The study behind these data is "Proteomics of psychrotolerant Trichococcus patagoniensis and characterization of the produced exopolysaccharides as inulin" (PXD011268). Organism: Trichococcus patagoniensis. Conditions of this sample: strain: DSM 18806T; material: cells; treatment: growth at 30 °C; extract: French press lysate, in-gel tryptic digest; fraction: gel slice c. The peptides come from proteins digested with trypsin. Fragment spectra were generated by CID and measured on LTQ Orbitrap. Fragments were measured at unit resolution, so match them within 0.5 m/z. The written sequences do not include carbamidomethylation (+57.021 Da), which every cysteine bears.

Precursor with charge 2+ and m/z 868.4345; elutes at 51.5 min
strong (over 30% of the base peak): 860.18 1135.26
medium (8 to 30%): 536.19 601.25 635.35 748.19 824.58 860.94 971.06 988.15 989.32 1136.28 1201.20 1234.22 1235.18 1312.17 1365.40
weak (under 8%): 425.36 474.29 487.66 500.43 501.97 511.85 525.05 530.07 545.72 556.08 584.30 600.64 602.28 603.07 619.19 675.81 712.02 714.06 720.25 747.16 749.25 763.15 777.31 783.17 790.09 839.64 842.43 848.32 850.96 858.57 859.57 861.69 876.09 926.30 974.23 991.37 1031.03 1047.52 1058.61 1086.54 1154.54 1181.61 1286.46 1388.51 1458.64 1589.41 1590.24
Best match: IGAEMVFQPIDWAMK (confident, 99%)
Precursor error: +4.1 ppm
Explained intensity: 57%
Cleavages seen: 10 of 14
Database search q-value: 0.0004
Source protein: Amino acid ABC transporter substrate-binding protein (PAAT family) (C8U37_101158, A0A2T5IR90)
Protein positions: 75-89
Organism: Trichococcus patagoniensis
Neutral mass: 1734.854 Da
Explained peaks: b5 at 501.97, b6 at 601.25, b6 isotope at 602.28, b7 at 748.19, b7 isotope at 749.25, y6 at 763.15, y13++ at 783.17, y7 at 860.18, b8 at 876.09, y8 at 988.15, y8 isotope at 989.32, y9 at 1135.26, y9 isotope at 1136.28, b11 at 1201.20, y10 at 1234.22, y10 isotope at 1235.18, y11 at 1365.40, b13 at 1458.64, b14 at 1589.41, b14 isotope at 1590.24